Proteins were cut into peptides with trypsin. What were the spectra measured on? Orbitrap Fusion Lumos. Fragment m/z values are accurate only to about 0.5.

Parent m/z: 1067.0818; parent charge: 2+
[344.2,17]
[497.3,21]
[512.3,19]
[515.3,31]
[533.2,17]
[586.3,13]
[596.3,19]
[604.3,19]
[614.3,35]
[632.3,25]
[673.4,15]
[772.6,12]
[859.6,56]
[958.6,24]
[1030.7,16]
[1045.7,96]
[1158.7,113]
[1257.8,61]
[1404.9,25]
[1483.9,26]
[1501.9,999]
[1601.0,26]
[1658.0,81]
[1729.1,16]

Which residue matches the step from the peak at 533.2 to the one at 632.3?
Delta = 99.1; match: valine (V) (residue mass 99.1).

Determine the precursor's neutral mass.
The m/z less the proton mass (1.00728), all multiplied by 2, is 2132.149 Da.

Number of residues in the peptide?
21 residues long.

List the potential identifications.
TSESAGVPFVISVSVANSILR
Estimated confidence: 0.99

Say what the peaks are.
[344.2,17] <?>
[497.3,21] <?>
[512.3,19] <?>
[515.3,31] <b6-H2O>
[533.2,17] <b6>
[586.3,13] <?>
[596.3,19] <?>
[604.3,19] <?>
[614.3,35] <b7-H2O>
[632.3,25] <b7>
[673.4,15] <y6>
[772.6,12] <y7>
[859.6,56] <y8>
[958.6,24] <y9>
[1030.7,16] <?>
[1045.7,96] <y10>
[1158.7,113] <y11>
[1257.8,61] <y12>
[1404.9,25] <y13>
[1483.9,26] <y14-H2O>
[1501.9,999] <y14>
[1601.0,26] <y15>
[1658.0,81] <y16>
[1729.1,16] <y17>

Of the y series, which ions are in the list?
y6, y7, y8, y9, y10, y11, y12, y13, y14, y15, y16 and y17.